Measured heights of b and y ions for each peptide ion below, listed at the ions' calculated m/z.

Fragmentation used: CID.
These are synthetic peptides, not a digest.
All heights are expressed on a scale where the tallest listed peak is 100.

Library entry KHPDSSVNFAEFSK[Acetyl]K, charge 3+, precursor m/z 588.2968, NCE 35
1083.5217 : 1 [b10], 1012.4847 : 14 [b9]
898.4669 : 14 [y7], 865.4163 : 10 [b8]
817.8941 : 7 [y14^2], 808.8888 : 25 [b14^2]
751.3985 : 71 [y6], 749.3646 : 26 [y13^2]
723.8361 : 9 [b13^2], 700.8383 : 2 [y12^2]
680.3614 : 100 [y5], 652.3049 : 5 [b6]
643.3248 : 3 [y11^2], 606.7858 : 42 [b11^2]
599.8088 : 4 [y10^2], 565.2729 : 10 [b5]
556.2928 : 15 [y9^2], 551.3188 : 52 [y4]
542.2645 : 94 [b10^2], 506.7460 : 81 [b9^2]
478.2408 : 7 [b4], 449.7371 : 10 [y7^2]
433.2118 : 16 [b8^2], 404.2504 : 19 [y3]
376.1903 : 10 [b7^2], 363.2139 : 2 [b3]
340.6843 : 4 [y5^2], 317.2183 : 6 [y2]
283.1401 : 2 [b5^2], 276.1630 : 3 [y4^2]
266.1612 : 5 [b2], 239.6241 : 2 [b4^2]
202.6288 : 2 [y3^2]

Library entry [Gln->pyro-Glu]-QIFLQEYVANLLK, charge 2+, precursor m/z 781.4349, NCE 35
1415.7570 : 42 [b12], 1302.6729 : 36 [b11]
1190.6780 : 8 [y10], 1189.5887 : 6 [b10]
1077.5939 : 77 [y9], 1075.5459 : 61 [b9]
1004.5088 : 80 [b8], 949.5353 : 100 [y8]
905.4404 : 49 [b7], 820.4927 : 91 [y7]
742.3770 : 81 [b6], 669.3768 : 54 [y11^2]
657.4294 : 70 [y6], 613.3344 : 33 [b5]
595.8426 : 51 [y10^2], 558.3610 : 98 [y5]
539.3006 : 11 [y9^2], 487.3239 : 88 [y4]
485.2758 : 53 [b4], 410.7500 : 5 [y7^2]
373.2809 : 20 [y3], 372.1918 : 36 [b3]
260.1969 : 16 [y2]

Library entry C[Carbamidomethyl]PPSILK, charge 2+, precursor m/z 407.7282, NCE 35
668.3436 : 17 [b6], 654.4185 : 13 [y6]
557.3657 : 100 [y5], 555.2595 : 3 [b5]
460.3130 : 13 [y4], 373.2809 : 3 [y3]
327.7129 : 13 [y6^2], 279.1865 : 13 [y5^2]
260.1969 : 20 [y2], 258.0907 : 10 [b2]
147.1128 : 10 [y1]

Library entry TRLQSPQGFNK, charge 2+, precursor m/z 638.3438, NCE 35
1129.5748 : 49 [b10], 1018.5316 : 28 [y9]
1015.5320 : 100 [b9], 905.4476 : 5 [y8]
868.4636 : 52 [b8], 811.4421 : 79 [b7]
777.3890 : 46 [y7], 690.3569 : 60 [y6]
683.3835 : 4 [b6], 593.3042 : 6 [y5]
587.8200 : 24 [y10^2], 586.3307 : 87 [b5]
565.2911 : 8 [b10^2], 509.7694 : 2 [y9^2]
508.2696 : 10 [b9^2], 499.2987 : 81 [b4]
465.2456 : 42 [y4], 434.7354 : 9 [b8^2]
408.2242 : 10 [y3], 406.2247 : 1 [b7^2]
371.2401 : 7 [b3], 261.1557 : 28 [y2]
258.1561 : 10 [b2]

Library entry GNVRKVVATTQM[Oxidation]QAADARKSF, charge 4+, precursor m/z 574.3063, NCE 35
870.4409 : 3 [y16^2], 865.4526 : 17 [y8]
843.9332 : 52 [b16^2], 824.5101 : 10 [b8]
820.9067 : 34 [y15^2], 794.4155 : 52 [y7]
771.3725 : 100 [y14^2], 753.4730 : 14 [b7]
750.9012 : 14 [b14^2], 735.8539 : 83 [y13^2]
723.3784 : 34 [y6], 715.3826 : 28 [b13^2]
710.3796 : 14 [b20^3], 708.3845 : 10 [y19^3]
685.3301 : 52 [y12^2], 681.3690 : 24 [b19^3]
675.3617 : 10 [y18^3], 654.4045 : 28 [b6]
651.3533 : 21 [b12^2], 638.6707 : 3 [b18^3]
634.8062 : 14 [y11^2], 608.3515 : 24 [y5]
577.8356 : 14 [b11^2], 562.9579 : 7 [b16^3]
555.3362 : 52 [b5], 547.6069 : 7 [y15^3]
537.3143 : 21 [y4], 524.6156 : 3 [b15^3]
514.5840 : 7 [y14^3], 513.8063 : 10 [b10^2]
500.9366 : 34 [b14^3], 497.2592 : 10 [y9^2]
490.9050 : 10 [y13^3], 477.2575 : 10 [b13^3]
463.2825 : 10 [b9^2], 457.2225 : 7 [y12^3]
434.5713 : 34 [b12^3], 433.2299 : 7 [y8^2]
427.2412 : 7 [b4], 412.7587 : 21 [b8^2]
397.7114 : 10 [y7^2], 377.2401 : 21 [b7^2]
362.1928 : 3 [y6^2], 327.7059 : 17 [b6^2]
304.6794 : 62 [y5^2], 253.1183 : 7 [y2]

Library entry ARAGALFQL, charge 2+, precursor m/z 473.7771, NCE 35
815.4523 : 16 [b8], 719.4086 : 4 [y7]
687.3937 : 27 [b7], 648.3715 : 2 [y6]
540.3253 : 25 [b6], 520.3130 : 3 [y4]
427.2412 : 5 [b5], 408.2298 : 100 [b8^2]
407.2289 : 14 [y3], 344.2005 : 20 [b7^2]
260.1605 : 10 [y2], 228.1455 : 2 [b2]

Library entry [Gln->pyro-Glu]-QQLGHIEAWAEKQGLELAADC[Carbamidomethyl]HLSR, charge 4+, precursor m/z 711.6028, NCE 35
1374.6801 : 9 [b12], 1341.6580 : 1 [y12]
1246.5851 : 52 [b11], 1171.5525 : 8 [y10]
1166.5549 : 3 [b21^2], 1149.0708 : 1 [y20^2]
1117.5425 : 39 [b10], 1092.5288 : 6 [y19^2]
1086.5397 : 50 [b20^2], 1046.5054 : 60 [b9]
1042.5099 : 14 [y9], 1029.0261 : 13 [b19^2]
1028.0074 : 12 [y18^2], 993.5076 : 19 [b18^2]
992.4889 : 8 [y17^2], 957.9891 : 22 [b17^2]
929.4258 : 57 [y8], 911.4573 : 7 [y24^3]
901.4470 : 100 [b16^2], 899.4492 : 35 [y16^2]
890.4307 : 18 [b24^3], 868.7711 : 9 [y23^3]
863.9307 : 22 [y15^2], 861.4200 : 46 [b23^3]
860.4261 : 73 [b8], 858.3887 : 98 [y7]
836.9257 : 6 [b15^2], 831.0764 : 43 [y22^3]
823.7254 : 27 [b22^3], 812.0693 : 12 [y21^3]
799.4094 : 40 [y14^2], 789.3890 : 53 [b7]
787.3516 : 87 [y6], 780.3837 : 19 [b14^2]
778.0391 : 2 [b21^3], 766.3829 : 64 [y20^3]
751.8730 : 20 [b13^2], 735.3619 : 20 [y13^2]
728.6882 : 29 [y19^3], 724.6955 : 4 [b20^3]
687.8437 : 7 [b12^2], 686.3532 : 16 [b19^3]
685.6741 : 44 [y18^3], 672.3246 : 67 [y5]
671.3326 : 50 [y12^2], 662.6742 : 30 [b18^3]
660.3464 : 24 [b6], 642.8219 : 9 [y11^2]
638.9951 : 8 [b17^3], 623.7962 : 46 [b11^2]
601.3004 : 5 [b16^3], 599.9686 : 15 [y16^3]
586.2798 : 11 [y10^2], 576.2896 : 9 [y15^3]
559.2749 : 5 [b10^2], 558.2863 : 4 [b15^3]
547.2623 : 36 [b5], 533.2753 : 26 [y14^3]
523.7563 : 6 [b9^2], 521.7585 : 22 [y9^2]
520.5916 : 8 [b14^3], 512.2939 : 36 [y4]
490.5770 : 2 [y13^3], 465.2165 : 26 [y8^2]
458.8982 : 2 [b12^3], 447.8908 : 2 [y12^3]
430.7167 : 4 [b8^2], 429.6980 : 30 [y7^2]
410.2034 : 8 [b4], 395.1981 : 5 [b7^2]
394.1794 : 21 [y6^2], 391.1890 : 4 [y10^3]
375.2350 : 24 [y3], 353.1819 : 9 [b3]
336.6660 : 46 [y5^2], 330.6768 : 3 [b6^2]
310.4801 : 1 [y8^3], 263.1220 : 2 [y6^3]
262.1510 : 20 [y2], 256.6506 : 5 [y4^2]
240.0979 : 11 [b2], 224.7797 : 1 [y5^3]

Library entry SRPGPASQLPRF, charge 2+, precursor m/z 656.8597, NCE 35
1069.5789 : 100 [y10], 972.5261 : 6 [y9]
915.5047 : 9 [y8], 894.4792 : 40 [b9]
818.4519 : 3 [y7], 781.3951 : 11 [b8]
747.4148 : 9 [y6], 613.3436 : 6 [y11^2]
574.3202 : 69 [b11^2], 566.3045 : 6 [b6]
535.2931 : 46 [y10^2], 532.3242 : 9 [y4]
496.2696 : 3 [b10^2], 486.7667 : 3 [y9^2]
458.2560 : 11 [y8^2], 419.2401 : 11 [y3]
409.7296 : 6 [y7^2], 244.1404 : 20 [b2]

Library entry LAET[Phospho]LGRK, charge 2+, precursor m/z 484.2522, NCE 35
854.4131 : 8 [y7], 821.3917 : 19 [b7]
783.3760 : 29 [y6], 654.3334 : 30 [y5]
608.2691 : 3 [b5], 495.1851 : 7 [b4]
473.3195 : 100 [y4], 427.7102 : 79 [y7^2]
411.1995 : 2 [b7^2], 392.1917 : 82 [y6^2]
360.2354 : 97 [y3], 327.6704 : 3 [y5^2]
314.1711 : 20 [b3], 303.2139 : 5 [y2]
237.1634 : 2 [y4^2], 185.1284 : 52 [b2]
147.1128 : 3 [y1]

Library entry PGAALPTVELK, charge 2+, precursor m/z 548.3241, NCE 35
998.5881 : 14 [y10], 949.5353 : 4 [b10]
941.5666 : 12 [y9], 870.5295 : 14 [y8]
836.4512 : 12 [b9], 799.4924 : 25 [y7]
707.4086 : 2 [b8], 686.4083 : 100 [y6]
589.3555 : 2 [y5], 507.2926 : 1 [b6]
488.3079 : 1 [y4], 410.2398 : 43 [b5]
389.2395 : 2 [y3], 297.1557 : 23 [b4]
260.1969 : 7 [y2], 226.1186 : 14 [b3]

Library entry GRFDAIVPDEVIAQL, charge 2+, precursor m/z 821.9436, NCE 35
1383.7267 : 12 [b13], 1312.6896 : 15 [b12]
1199.6055 : 12 [b11], 1100.5371 : 3 [b10]
983.5408 : 16 [y9], 971.4945 : 2 [b9]
884.4724 : 80 [y8], 759.4148 : 100 [b7]
756.3963 : 31 [b14^2], 692.3670 : 6 [b13^2]
660.3464 : 18 [b6], 656.8484 : 6 [b12^2]
600.3064 : 5 [b11^2], 547.2623 : 2 [b5]
543.3501 : 1 [y5], 476.2252 : 1 [b4]
444.2816 : 2 [y4], 331.1976 : 3 [y3]
260.1605 : 2 [y2]

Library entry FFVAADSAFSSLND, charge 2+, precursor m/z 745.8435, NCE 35
1243.5994 : 29 [b12], 1130.5153 : 18 [b11]
1097.4746 : 41 [y11], 1043.4833 : 35 [b10]
1026.4375 : 35 [y10], 956.4512 : 100 [b9]
955.4003 : 41 [y9], 840.3734 : 24 [y8]
809.3828 : 53 [b8], 753.3414 : 6 [y7]
738.3457 : 12 [b7], 682.3043 : 71 [y6]
651.3137 : 88 [b6], 536.2867 : 41 [b5]
535.2358 : 65 [y5], 465.2496 : 18 [b4]
448.2038 : 18 [y4], 394.2125 : 24 [b3]
361.1718 : 6 [y3], 295.1441 : 12 [b2]
248.0877 : 18 [y2]

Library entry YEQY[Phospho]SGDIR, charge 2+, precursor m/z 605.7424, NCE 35
1047.4143 : 1 [y8], 1036.3660 : 8 [b8]
923.2819 : 80 [b7], 918.3717 : 47 [y7]
808.2549 : 2 [b6], 790.3131 : 70 [y6]
751.2335 : 5 [b5], 664.2014 : 26 [b4]
547.2834 : 42 [y5], 524.2108 : 7 [y8^2]
460.2514 : 18 [y4], 459.6895 : 78 [y7^2]
421.1718 : 17 [b3], 403.2299 : 4 [y3]
293.1132 : 33 [b2], 288.2030 : 100 [y2]
175.1190 : 3 [y1]

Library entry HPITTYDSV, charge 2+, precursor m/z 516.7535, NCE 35
915.4207 : 37 [b8], 828.3887 : 34 [b7]
713.3617 : 21 [b6], 685.3039 : 3 [y6]
584.2562 : 3 [y5], 550.2984 : 14 [b5]
483.2086 : 3 [y4], 458.2140 : 100 [b8^2]
449.2507 : 21 [b4], 414.6980 : 6 [b7^2]
357.1845 : 10 [b6^2], 348.2030 : 6 [b3]
320.1452 : 6 [y3], 235.1190 : 4 [b2]
225.1290 : 7 [b4^2], 205.1183 : 13 [y2]